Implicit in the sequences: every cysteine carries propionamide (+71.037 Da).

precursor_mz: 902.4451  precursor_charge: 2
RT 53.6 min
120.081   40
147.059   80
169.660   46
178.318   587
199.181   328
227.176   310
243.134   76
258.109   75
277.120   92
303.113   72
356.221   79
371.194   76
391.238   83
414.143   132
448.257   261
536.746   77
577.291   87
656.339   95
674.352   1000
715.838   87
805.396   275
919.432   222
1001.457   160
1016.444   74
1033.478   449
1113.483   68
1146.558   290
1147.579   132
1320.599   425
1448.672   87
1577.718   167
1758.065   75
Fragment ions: {"imm F": 120.08, "a2": 199.18, "b2": 227.18, "int. LE": 243.13, "int. EQ": 258.11, "int. QC": 303.11, "b3": 356.22, "int. LEQ": 371.19, "y3": 391.24, "y4": 448.26, "y5": 577.29, "y6-H2O": 656.34, "y6": 674.35, "y12-H2O^2": 715.84, "y7": 805.40, "y8": 919.43, "y9-NH3": 1016.44, "y9": 1033.48, "y10": 1146.56, "y11": 1320.60, "y12": 1448.67, "y13": 1577.72}
Top candidate: ILEQCLNNMPEGPFK
P(correct): 0.99
Theoretical neutral mass: 1802.8695 Da; Precursor mass error: +3.4 ppm; Intensity explained: 76%; Cleavages seen: 11 of 14; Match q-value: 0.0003; Observed mass: 1802.876 Da

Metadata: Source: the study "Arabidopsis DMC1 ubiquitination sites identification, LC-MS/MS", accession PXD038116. In vitro ubiquitinated recombinant DMC1 reduced with DTT, alkylated with acrylamide, FASP trypsin digestion; nanoLC (EASY-nLC 1200, C18) on Orbitrap Fusion Lumos, data-dependent HCD MS/MS. Experimental condition: organism: Arabidopsis thaliana; material: recombinant DMC1 protein purified from Escherichia coli; treatment: in vitro ubiquitination assay. The peptides come from proteins digested with trypsin. These spectra were measured on Orbitrap Fusion Lumos.